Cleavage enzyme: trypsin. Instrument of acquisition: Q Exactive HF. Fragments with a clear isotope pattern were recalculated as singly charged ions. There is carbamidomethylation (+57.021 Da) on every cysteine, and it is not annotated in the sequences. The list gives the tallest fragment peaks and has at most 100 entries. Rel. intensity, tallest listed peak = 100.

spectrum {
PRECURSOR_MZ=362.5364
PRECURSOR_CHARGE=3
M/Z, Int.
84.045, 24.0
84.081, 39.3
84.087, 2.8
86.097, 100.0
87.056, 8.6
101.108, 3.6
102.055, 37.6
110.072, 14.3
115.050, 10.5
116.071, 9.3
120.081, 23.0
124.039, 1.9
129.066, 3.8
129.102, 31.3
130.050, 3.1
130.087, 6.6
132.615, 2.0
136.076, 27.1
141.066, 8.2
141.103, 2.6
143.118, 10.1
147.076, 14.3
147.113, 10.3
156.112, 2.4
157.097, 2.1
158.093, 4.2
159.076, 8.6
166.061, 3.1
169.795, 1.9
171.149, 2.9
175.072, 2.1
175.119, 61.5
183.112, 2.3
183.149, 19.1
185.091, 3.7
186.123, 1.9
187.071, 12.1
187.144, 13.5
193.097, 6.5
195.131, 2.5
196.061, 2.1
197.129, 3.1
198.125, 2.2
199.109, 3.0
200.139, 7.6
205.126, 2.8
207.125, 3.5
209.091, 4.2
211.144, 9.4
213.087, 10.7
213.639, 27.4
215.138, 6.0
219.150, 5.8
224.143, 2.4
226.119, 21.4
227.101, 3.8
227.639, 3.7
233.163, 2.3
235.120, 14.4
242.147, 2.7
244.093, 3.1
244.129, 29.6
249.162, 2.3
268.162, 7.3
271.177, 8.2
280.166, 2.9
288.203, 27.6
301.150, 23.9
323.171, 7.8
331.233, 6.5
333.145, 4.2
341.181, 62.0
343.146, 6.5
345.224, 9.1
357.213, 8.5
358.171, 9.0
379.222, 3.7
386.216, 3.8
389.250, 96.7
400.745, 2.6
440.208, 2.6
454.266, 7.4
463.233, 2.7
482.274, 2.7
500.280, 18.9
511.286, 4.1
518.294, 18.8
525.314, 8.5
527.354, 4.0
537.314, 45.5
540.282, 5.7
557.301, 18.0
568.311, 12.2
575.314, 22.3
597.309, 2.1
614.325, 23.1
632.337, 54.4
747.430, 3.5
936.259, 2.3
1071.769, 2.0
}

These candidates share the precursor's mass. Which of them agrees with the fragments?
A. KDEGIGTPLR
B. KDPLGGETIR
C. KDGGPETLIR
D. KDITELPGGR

B

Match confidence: confident, 99%
What each peak is:
84.045 → E-18 immonium
84.081 → K-17 immonium
86.097 → L/I immonium
87.056 → int GG-28
101.108 → a1
102.055 → E immonium
115.050 → int GG
158.093 → y1-17
159.076 → int GE-28
175.119 → y1
183.149 → int PL-28
185.091 → int DP-28
186.123 → y3-18^2
187.071 → int GE
187.144 → int TI-28
195.131 → y3^2
197.129 → int TI-18
211.144 → int PL
213.087 → int DP
215.138 → int TI
226.119 → b2-18
227.101 → b2-17
227.639 → b4^2
244.093 → int GGE
244.129 → b2
271.177 → y2-17
288.203 → y2
323.171 → b3-18
341.181 → b3
389.250 → y3
454.266 → b4
500.280 → y4-18
511.286 → b5
518.294 → y4
557.301 → y5-18
568.311 → b6
575.314 → y5
614.325 → y6-18
632.337 → y6